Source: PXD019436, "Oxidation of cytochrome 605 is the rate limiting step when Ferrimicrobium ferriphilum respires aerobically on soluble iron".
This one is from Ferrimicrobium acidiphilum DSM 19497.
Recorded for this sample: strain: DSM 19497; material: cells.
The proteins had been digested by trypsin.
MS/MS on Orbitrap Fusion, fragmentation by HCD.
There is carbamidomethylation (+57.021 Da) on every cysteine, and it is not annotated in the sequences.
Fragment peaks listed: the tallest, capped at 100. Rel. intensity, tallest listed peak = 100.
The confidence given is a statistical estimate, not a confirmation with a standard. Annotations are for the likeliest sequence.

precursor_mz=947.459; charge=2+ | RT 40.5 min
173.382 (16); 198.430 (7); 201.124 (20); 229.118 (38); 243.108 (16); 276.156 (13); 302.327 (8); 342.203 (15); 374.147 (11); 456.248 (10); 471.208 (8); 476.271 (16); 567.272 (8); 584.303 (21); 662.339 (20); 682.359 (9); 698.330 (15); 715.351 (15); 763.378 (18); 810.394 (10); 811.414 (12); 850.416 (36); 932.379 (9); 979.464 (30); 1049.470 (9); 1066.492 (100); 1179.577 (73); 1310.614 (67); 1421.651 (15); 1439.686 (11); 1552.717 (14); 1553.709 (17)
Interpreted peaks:
mz,ion
276.156,y2 +EK
476.271,y4 +TV
662.339,y6 +GQ[Deamidated]
763.378,y7 +T
850.416,y8 +S
979.464,y9 +E
1066.492,y10 +S
1179.577,y11 +L
1310.614,y12 +M
1552.717,y14 +NQ
229.118,b2 +DL
342.203,b3 +L
456.248,b4 +N
584.303,b5 +Q
715.351,b6 +M
1049.470,y10-NH3
1421.651,y13-NH3
567.272,b5-NH3
201.124,a2
243.108,internal NQ
374.147,internal NQM
1553.709,y14+i
Matches: {"DLLNQMLSESTGQ[Deamidated]TVEK": 0.95}
Calculated mass: 1892.9037 Da
Intensity explained: 85%
Bond coverage: 12 of 16
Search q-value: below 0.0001
Species: Ferrimicrobium acidiphilum
Order taken from the database: D1-L2, G12-Q13, T14-V15, E16-K17